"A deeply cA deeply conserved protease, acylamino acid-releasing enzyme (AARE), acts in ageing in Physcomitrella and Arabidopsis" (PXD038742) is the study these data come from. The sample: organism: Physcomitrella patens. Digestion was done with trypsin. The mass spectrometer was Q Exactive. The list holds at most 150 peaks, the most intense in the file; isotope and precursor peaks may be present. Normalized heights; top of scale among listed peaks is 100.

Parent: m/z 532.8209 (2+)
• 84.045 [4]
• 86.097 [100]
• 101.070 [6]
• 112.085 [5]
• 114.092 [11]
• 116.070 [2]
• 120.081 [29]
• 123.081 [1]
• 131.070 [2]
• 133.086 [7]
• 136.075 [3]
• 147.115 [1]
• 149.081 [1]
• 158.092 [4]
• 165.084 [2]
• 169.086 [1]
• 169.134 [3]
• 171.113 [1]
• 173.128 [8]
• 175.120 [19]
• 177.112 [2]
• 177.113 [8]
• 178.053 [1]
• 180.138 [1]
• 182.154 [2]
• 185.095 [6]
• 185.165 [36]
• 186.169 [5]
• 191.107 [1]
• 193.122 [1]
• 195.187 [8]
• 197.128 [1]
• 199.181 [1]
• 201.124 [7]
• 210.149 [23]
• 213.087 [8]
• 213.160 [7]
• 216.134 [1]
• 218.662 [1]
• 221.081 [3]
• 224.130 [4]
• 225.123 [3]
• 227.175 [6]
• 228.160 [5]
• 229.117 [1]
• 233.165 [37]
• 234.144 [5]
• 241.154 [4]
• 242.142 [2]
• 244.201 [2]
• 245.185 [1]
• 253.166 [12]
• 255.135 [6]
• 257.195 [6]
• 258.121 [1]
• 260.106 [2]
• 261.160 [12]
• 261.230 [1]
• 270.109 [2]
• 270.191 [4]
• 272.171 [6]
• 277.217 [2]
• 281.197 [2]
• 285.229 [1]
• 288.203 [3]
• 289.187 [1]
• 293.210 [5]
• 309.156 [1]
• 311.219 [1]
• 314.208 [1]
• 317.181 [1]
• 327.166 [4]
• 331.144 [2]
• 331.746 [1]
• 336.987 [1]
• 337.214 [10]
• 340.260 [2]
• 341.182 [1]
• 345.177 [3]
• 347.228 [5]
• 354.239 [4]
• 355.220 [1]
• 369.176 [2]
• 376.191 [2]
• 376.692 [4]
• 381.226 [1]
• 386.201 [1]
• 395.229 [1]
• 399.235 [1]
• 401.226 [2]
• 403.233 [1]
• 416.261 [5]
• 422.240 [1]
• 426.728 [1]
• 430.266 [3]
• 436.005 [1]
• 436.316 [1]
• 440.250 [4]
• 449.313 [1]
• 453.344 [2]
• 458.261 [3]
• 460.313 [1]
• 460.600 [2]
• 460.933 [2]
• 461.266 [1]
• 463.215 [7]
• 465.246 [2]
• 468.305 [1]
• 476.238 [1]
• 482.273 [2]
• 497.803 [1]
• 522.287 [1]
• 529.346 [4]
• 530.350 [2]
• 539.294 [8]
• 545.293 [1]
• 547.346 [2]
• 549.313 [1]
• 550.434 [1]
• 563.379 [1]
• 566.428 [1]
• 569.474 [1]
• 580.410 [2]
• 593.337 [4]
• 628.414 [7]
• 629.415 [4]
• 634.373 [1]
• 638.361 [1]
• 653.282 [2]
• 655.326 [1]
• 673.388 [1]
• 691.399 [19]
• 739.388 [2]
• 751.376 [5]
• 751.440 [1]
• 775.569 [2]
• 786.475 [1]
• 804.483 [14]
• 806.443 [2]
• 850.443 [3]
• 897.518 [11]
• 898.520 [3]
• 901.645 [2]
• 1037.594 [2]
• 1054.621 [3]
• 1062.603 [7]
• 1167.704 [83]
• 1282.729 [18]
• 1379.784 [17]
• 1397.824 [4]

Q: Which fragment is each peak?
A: y1 +K = 147.115; y2 +S = 234.144; y3 +L = 347.228; y4 +L = 460.313; y5 +S = 547.346; y6 +S = 634.373; y7 +G = 691.399; y8 +I = 804.483; b2 +LF = 261.160; y2-H2O = 216.134; y7-H2O = 673.388; y8-H2O = 786.475; a2 = 233.165; SLL internal = 314.208; IGSS internal = 345.177; imm(L/I) = 86.097; imm(F) = 120.081

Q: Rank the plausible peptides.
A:
1. LFIGSSLLSK (99%)

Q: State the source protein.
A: Small ribosomal subunit protein uS15c (rps15, Q6YXP6, Physcomitrium patens), residues 5 to 14.

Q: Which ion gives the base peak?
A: Peak m/z 86.097 -> imm(L/I): the immonium ion of leucine or isoleucine.

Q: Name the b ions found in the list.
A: b2.

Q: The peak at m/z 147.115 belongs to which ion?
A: m/z 147.115 is y1: the last residue (K), charge 1+.